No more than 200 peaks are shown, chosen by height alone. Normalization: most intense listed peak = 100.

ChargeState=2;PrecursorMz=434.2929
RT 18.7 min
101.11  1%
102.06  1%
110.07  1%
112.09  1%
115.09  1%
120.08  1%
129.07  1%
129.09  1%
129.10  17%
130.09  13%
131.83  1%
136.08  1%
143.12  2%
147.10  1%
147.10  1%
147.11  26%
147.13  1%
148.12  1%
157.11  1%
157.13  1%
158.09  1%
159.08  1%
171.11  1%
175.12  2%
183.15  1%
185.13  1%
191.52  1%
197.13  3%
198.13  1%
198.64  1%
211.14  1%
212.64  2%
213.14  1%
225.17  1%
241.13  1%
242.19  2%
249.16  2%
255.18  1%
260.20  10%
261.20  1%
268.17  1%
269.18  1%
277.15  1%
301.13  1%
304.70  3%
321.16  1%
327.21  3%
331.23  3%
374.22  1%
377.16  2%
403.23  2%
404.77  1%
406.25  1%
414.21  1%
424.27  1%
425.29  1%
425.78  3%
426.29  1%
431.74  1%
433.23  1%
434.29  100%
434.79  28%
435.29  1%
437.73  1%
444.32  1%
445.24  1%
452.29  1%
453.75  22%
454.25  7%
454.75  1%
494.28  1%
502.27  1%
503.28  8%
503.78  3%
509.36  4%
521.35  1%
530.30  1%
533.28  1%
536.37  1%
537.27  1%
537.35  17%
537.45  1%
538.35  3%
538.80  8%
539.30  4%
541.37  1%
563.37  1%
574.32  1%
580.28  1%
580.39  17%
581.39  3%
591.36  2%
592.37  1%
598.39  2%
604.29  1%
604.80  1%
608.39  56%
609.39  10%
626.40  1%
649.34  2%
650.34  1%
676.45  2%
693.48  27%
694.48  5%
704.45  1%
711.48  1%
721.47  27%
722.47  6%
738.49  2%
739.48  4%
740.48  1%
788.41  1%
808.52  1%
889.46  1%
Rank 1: RIGPLALK 99%
Theoretical neutral mass: 866.5702 Da
Intensity explained: 79%
Cleavages seen: 7 of 7
From protein: Glycosyl hydrolase family 109 protein 1 (Amuc_0017, B2UL75)
Protein positions: 401-408
Neutral mass: 866.571 Da
Order not shown by the fragments: none
Peak identities:
434.29 → p++
608.39 → b(6)
434.79 → p++ M+1
721.47 → b(7)
693.48 → a(7)
147.11 → y(1)
580.39 → a(6)
537.35 → b(5)
129.10 → y(1)-H2O
130.09 → y(1)-NH3
609.39 → b(6) M+1
260.20 → y(2)
722.47 → b(7) M+1
694.48 → a(7) M+1
509.36 → a(5)
425.78 → p-NH3++
331.23 → y(3)
304.70 → b(6)++
581.39 → a(6) M+1
327.21 → b(3)
538.35 → b(5) M+1
591.36 → b(6)-NH3
143.12 → int(IG-CO)
598.39 → y(6)
212.64 → b(4)++
242.19 → y(2)-H2O
424.27 → b(4)
101.11 → imm K
704.45 → b(7)-NH3
711.48 → y(7)
157.13 → int(LA-CO)
268.17 → int(IGP)
183.15 → int(PL-CO)
148.12 → y(1) M+1
592.37 → b(6)-NH3 M+1
261.20 → y(2) M+1
541.37 → y(5)
269.18 → b(5)++
425.29 → p-H2O++
444.32 → y(4)
213.14 → b(4)++ M+1
112.09 → imm R-NH3
185.13 → int(LA)
211.14 → int(PL)
171.11 → int(IG)

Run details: Biological source: Akkermansia muciniphila ATCC BAA-835. Sample details: strain: MucT (ATCC BAA-835); material: cells; medium: basal medium; treatment: vehicle control; time: 21 h. The peptides result from digestion with trypsin. Setup: Orbitrap Exploris 480, HCD.